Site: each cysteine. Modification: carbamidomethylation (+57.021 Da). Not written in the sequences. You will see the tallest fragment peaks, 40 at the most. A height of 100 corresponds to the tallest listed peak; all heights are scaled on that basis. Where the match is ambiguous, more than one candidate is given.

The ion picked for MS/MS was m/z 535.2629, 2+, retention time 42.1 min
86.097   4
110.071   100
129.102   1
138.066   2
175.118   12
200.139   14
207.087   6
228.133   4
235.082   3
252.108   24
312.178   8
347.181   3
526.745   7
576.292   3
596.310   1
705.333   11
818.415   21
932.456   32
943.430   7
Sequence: HNIECIQR
Reliability: 99%
Mods: only the fixed ones | Elemental formula: C43H72N16O14S | Theoretical neutral mass: 1068.5135 Da | Share of listed intensity explained: 90% | Cleavages seen: 5 of 7 | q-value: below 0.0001 | Protein: TetR family transcriptional regulator (PP_4295, Q88F05) | Residues: 129-136 | Organism: Pseudomonas putida
Ion assignments: 110.07: imm(H); 932.46: y(7); 252.11: b(2); 818.42: y(6); 200.14: internal NI-28; 175.12: y(1); 705.33: y(5); 526.75: p-17^2; 86.10: imm(L/I); 228.13: internal NI; 576.29: y(4); 235.08: b(2)-17; 347.18: b(3)-18

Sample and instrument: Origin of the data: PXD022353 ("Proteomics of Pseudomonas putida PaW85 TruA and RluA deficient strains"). Derived from Pseudomonas putida KT2440. Conditions of this sample: strain: PaW85 (KT2440 isogenic); material: whole cells; genotype: rluA deletion; medium: M9 glucose + casamino acids; time: mid-log phase. The sample was digested using trypsin. The peptides were measured on LTQ Orbitrap XL.